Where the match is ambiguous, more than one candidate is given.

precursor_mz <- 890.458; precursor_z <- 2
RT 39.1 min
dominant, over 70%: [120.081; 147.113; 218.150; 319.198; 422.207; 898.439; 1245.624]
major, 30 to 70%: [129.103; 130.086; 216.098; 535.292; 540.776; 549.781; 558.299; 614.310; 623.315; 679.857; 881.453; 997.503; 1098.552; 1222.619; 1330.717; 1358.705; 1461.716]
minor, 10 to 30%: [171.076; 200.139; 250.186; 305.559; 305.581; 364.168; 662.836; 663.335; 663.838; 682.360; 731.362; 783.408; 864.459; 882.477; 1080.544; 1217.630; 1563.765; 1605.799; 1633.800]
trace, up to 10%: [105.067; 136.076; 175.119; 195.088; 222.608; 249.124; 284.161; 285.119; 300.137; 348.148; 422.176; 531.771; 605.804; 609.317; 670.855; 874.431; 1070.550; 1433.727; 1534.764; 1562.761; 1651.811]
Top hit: SQSVRPGADVTFICTAK
Confidence: almost certain
Modifications: none | Formula: C76H126N22O25S | Matched intensity: 88% | Bond coverage: 11 of 16 | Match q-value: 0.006 | From protein: Basement membrane-specific heparan sulfate proteoglycan core protein (Hspg2, Q05793) | Protein positions: 1779-1795 | Measured neutral mass: 1778.901 Da | Order not shown by the fragments: S1-Q2, S3-R5, P6-A8
Peak assignments: 147.11 y1, 218.15 y2, 319.20 y3, 422.21 y4, 535.29 y5, 682.36 y6, 882.48 y8, 1222.62 y12, 216.10 b2, 558.30 b5, 783.41 b8, 898.44 b9, 997.50 b10, 1098.55 b11, 549.78 b11 2+, 1245.62 b12, 623.32 b12 2+, 1358.71 b13, 679.86 b13 2+, 1461.72 b14, 731.36 b14 2+, 1562.76 b15, 1633.80 b16, 129.10 y1-H2O, 130.09 y1-NH3, 200.14 y2-H2O, 864.46 y8-H2O, 285.12 b3-H2O, 1080.54 b11-H2O, 540.78 b11-H2O 2+, 614.31 b12-H2O 2+, 670.86 b13-H2O 2+, 1070.55 a11, 1217.63 a12, 1330.72 a13, 1433.73 a14, 1534.76 a15, 1605.80 a16, 881.45 prec-H2O 2+, 249.12 TF internal, 364.17 FIC internal, 120.08 imm F, 1563.77 b15 isotope

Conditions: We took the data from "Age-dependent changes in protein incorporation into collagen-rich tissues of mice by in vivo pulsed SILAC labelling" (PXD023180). The sample originates from Mus musculus. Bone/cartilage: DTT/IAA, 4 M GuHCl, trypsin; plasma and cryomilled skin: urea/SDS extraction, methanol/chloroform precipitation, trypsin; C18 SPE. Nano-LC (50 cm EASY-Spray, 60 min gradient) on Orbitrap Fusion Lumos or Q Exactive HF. Recorded for this sample: treatment: pulsed SILAC heavy lysine diet. Proteins were digested with trypsin. Fragmentation = HCD.